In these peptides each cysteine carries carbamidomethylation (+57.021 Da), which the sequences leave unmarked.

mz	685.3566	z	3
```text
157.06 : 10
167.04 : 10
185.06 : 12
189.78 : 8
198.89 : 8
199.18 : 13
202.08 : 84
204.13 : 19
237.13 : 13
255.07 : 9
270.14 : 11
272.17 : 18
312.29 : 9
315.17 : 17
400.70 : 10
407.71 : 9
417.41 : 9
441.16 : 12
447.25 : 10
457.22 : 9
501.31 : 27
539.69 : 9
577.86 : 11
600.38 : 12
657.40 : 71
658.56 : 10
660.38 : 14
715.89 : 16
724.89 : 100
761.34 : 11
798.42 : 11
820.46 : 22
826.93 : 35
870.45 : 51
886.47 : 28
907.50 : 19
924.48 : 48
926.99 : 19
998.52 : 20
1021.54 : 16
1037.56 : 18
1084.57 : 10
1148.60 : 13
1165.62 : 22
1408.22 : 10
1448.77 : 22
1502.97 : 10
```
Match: SNLSGFPSVQLGGSYLKDGK 0.99
PTMs: none; Cleavages seen: 10 of 19; Measured neutral mass: 2053.048 Da
Interpreted peaks:
- b2-NH3, 185.06
- b2, 202.08
- y2, 204.13
- b3, 315.17
- y4, 447.25
- y14-H2O 2+, 715.89
- y14 2+, 724.89
- y15 2+, 798.42
- y16 2+, 826.93
- y17 2+, 870.45
- y9, 924.48
- y18 2+, 926.99
- y10, 1037.56
- y11-NH3, 1148.60
- y11, 1165.62
- y14, 1448.77
Apparently also in the isolation window: LLYRNPEFNSYGVLNVR, 3+, precursor 685.36. Ions: y4 501.31, y6 657.40, b5 660.38, y7 820.46, b7 886.47, y8 907.50, y9 1021.54

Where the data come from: The specimen is from Mycolicibacterium smegmatis. The sample: material: cells; genotype: wild type (untagged); time: stationary phase (24 h); medium: Middlebrook 7H9 with 0.2% glycerol and 0.05% Tween 80; extract: anti-FLAG immunoprecipitation eluate. Proteins were proteolysed with trypsin. Run on Orbitrap Fusion Lumos, fragmented with HCD.